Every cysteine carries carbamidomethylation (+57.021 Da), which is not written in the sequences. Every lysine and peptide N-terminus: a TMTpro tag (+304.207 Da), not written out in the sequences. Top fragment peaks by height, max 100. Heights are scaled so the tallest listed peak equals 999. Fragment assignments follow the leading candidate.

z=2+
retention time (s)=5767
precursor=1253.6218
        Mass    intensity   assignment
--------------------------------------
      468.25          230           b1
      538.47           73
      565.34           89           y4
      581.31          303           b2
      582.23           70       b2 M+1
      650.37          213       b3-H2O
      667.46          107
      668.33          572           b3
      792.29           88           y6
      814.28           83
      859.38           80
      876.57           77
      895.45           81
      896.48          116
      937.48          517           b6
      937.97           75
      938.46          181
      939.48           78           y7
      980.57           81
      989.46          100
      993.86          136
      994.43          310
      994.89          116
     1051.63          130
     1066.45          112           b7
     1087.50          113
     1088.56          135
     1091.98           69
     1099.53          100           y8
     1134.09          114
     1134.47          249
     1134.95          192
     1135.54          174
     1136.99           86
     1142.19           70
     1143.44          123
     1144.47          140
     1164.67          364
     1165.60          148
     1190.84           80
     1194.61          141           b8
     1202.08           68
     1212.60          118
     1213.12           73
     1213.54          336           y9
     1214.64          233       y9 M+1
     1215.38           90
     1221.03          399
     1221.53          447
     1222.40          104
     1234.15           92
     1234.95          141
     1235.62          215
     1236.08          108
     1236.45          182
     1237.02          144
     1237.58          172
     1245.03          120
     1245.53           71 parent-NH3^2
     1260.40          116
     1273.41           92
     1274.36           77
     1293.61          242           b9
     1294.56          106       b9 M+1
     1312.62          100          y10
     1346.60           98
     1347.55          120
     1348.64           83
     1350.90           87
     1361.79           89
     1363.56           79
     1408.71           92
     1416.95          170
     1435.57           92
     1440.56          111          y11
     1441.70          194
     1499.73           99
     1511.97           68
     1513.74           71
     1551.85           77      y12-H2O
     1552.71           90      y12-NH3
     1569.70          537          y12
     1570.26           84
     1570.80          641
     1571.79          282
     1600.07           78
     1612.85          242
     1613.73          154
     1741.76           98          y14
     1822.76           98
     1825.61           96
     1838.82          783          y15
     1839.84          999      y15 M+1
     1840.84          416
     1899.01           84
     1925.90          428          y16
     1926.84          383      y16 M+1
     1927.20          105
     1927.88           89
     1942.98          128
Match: YLSPGDEQVNCFNINYLR (high, 99%)
Mods: only the fixed ones; Monoisotopic mass: 2505.2283 Da; Mass error: +0.3 ppm; Share of listed intensity explained: 41%; Cleavages seen: 12 of 17; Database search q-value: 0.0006; Protein match: Extracellular matrix protein 1 (ECM1, A0A5K1UPK1); Neutral mass: 2505.229 Da; Termini: one end was not made by the enzyme; Residues the ladder does not order: G5-D6, N13-I14, N15-R18

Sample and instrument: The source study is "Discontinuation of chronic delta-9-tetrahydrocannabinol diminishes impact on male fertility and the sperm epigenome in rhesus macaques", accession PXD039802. Sampled organism(s): Macaca mulatta. The sample: run type: fraction series; material: seminal fluid; mixed conditions: pre-THC, moderate THC, heavy THC and post-discontinuation samples plus pooled reference. Protease used: trypsin. Instrument for these spectra: Orbitrap Fusion. MS2 resolution: low (0.5 m/z tolerance).